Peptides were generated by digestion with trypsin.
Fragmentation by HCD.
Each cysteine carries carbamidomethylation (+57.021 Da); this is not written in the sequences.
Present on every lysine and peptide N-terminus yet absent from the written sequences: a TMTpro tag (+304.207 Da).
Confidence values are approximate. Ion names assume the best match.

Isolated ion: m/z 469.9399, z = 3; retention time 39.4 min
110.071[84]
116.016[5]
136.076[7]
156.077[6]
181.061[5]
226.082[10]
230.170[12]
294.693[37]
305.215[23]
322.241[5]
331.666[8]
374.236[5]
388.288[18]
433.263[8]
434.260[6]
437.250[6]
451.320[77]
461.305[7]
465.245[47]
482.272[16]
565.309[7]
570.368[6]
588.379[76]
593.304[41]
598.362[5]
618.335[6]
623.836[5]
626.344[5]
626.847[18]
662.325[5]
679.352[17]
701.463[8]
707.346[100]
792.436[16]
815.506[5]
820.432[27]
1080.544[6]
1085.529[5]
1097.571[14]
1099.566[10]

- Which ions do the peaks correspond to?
  - 110.071: Imm-H
- 294.693: y2++
- 305.215: intact tag
- 451.320: y1
- 565.309: a2
- 570.368: y2-H2O
- 588.379: y2
- 593.304: b2
- 679.352: a4
- 701.463: y3
- 707.346: b4
- 792.436: a5
- 815.506: y5
- 820.432: b5

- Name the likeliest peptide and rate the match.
  QCGGIHK (85%)

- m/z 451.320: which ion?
  Assignment for m/z 451.320: y1, i.e. the last residue (K), charge 1+.